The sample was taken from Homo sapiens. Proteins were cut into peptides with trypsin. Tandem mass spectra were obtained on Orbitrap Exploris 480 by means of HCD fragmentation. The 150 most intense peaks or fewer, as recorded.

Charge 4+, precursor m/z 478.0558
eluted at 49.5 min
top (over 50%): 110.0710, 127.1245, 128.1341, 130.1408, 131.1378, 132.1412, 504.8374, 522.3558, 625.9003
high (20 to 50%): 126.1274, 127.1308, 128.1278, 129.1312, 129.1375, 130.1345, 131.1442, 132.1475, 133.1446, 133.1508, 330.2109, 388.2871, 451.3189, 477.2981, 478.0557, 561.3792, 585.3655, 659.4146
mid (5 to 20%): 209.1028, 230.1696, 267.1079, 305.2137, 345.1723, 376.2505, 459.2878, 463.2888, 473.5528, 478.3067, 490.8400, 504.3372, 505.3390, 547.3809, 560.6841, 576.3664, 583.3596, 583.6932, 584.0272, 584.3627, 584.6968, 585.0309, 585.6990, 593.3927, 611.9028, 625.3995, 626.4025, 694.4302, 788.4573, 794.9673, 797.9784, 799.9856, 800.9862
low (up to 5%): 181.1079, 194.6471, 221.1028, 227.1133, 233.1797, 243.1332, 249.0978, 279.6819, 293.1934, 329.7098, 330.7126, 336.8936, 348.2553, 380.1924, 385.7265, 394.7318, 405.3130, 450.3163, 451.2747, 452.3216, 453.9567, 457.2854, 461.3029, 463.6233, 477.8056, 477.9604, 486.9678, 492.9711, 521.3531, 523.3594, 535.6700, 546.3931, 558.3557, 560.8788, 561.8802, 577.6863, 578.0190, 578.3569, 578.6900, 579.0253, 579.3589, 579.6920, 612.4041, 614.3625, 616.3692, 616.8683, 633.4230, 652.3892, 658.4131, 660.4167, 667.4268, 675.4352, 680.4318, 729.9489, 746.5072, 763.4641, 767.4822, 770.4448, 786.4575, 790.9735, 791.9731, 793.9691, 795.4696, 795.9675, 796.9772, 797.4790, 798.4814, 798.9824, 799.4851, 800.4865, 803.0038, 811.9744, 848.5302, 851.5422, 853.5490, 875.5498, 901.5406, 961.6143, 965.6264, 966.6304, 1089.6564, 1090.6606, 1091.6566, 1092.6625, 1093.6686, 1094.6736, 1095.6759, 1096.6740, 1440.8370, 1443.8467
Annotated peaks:
ion	m/z
y1 +K[TMTpro]	451.3189
y2 +A	522.3558
y3 +H	659.4146
y3^2+	330.2109
y4 +E	788.4573
y4^2+	394.7318
y5 +L	901.5406
y5^2+	451.2747
y6^2+ +K[TMTpro]	667.4268
y8^2+ +TV	767.4822
b1 +[TMTpro]-A	376.2505
b3 +TV	576.3664
b4^2+ +K[TMTpro]	504.8374
b5^2+ +L	561.3792
b6^2+ +E	625.9003
b7^2+ +H	694.4302
b7^3+	463.2888
b8^2+ +A	729.9489
b8^3+	486.9678
y4-H2O	770.4448
y4-H2O^2+	385.7265
y6-H2O^2+	658.4131
b2-H2O	459.2878
b3-H2O	558.3557
a1	348.2553
p-H2O^4+	473.5528
p^4+	478.0557
internal-HA-CO	181.1079
internal-HA	209.1028
internal-LE	243.1332
internal-EH-H2O	249.0978
internal-EH	267.1079
internal-LEH	380.1924
internal-K[TMTpro]L	546.3931
internal-TVK[TMTpro]	633.4230
internal-K[TMTpro]LE	675.4352
internal-TVK[TMTpro]L	746.5072
H immonium	110.0710
tag ion	305.2137
reporter	126.1274
reporter	127.1245
reporter	127.1308
reporter	128.1278
reporter	128.1341
reporter	129.1312
reporter	129.1375
reporter	130.1345
reporter	130.1408
reporter	131.1378
reporter	131.1442
reporter	132.1412
reporter	132.1475
reporter	133.1446
reporter	133.1508
y3^2+ isotope	330.7126
y1 isotope	452.3216
b7^3+ isotope	463.6233
p^4+ isotope	478.3067
b4^2+ isotope	505.3390
y2 isotope	523.3594
b5^2+ isotope	561.8802
b6^2+ isotope	626.4025
y3 isotope	660.4167
Call: [TMTpro]-ATVK[TMTpro]LEHAK[TMTpro] 99%
Molecular formula: C68[13C]21H152N16[15N]6O22 | Calculated monoisotopic mass: 1908.1978 Da | Mass error: -1.9 ppm | Bonds covered: 7 of 8 | Protein match: Dolichyl-diphosphooligosaccharide--protein glycosyltransferase subunit 2 (RPN2, P04844) | Location: 303-311 | Organism: Homo sapiens | Precursor neutral mass: 1908.194 Da | Order not fixed by the main ion series: T2-V3